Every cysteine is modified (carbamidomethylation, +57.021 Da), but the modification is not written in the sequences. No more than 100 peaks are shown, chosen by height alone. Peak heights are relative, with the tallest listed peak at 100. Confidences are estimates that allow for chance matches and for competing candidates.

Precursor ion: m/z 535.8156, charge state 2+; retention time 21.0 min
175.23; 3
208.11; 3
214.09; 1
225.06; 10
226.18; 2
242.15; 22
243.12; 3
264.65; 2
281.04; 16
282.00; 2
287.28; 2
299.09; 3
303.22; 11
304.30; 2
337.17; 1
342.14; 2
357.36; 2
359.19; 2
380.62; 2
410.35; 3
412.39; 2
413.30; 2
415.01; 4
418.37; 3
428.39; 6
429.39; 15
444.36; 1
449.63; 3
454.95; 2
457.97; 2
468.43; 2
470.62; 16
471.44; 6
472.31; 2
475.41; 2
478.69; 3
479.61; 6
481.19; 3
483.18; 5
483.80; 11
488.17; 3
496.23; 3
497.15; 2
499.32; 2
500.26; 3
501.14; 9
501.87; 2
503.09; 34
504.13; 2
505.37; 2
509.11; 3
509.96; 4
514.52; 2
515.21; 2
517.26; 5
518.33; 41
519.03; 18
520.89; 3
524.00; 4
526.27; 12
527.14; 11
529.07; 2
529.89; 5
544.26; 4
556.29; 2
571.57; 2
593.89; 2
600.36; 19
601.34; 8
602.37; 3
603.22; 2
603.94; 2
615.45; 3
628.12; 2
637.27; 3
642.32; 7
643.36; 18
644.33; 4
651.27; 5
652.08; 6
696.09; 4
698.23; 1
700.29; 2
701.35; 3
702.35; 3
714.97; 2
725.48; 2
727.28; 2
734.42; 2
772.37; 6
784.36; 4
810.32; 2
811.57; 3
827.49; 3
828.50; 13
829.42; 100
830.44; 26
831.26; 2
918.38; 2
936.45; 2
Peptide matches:
- LQGEVDAAK[Label:13C(6)]K[Label:13C(6)] (99%)
Formula: C33[13C]12H79N13O16; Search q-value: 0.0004; From protein: Keratin, type II cytoskeletal 79 (Krt79, Q8VED5); Location: 368-377; Protein's organism: Mus musculus; Order not fixed by the main ion series: L1-Q2
Annotation: b2-NH3 at 225.06 | b2 at 242.15 | b3-H2O at 281.04 | y2 at 287.28 | b3 at 299.09 | y4 at 429.39 | y5-H2O at 526.27 | y5 at 544.26 | b6 at 642.32 | y6 at 643.36 | y6 isotope at 644.33 | y7 at 772.37 | b8 at 784.36 | y8 at 829.42 | y8 isotope at 830.44 | b9 at 918.38

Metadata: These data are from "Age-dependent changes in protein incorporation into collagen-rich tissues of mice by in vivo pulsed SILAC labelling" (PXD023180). Origin (species): Mus musculus. Recorded for this sample: treatment: pulsed SILAC heavy lysine diet. Digestion enzyme: trypsin. How were the ions fragmented? By CID. MS2 resolution: low (0.5 m/z tolerance).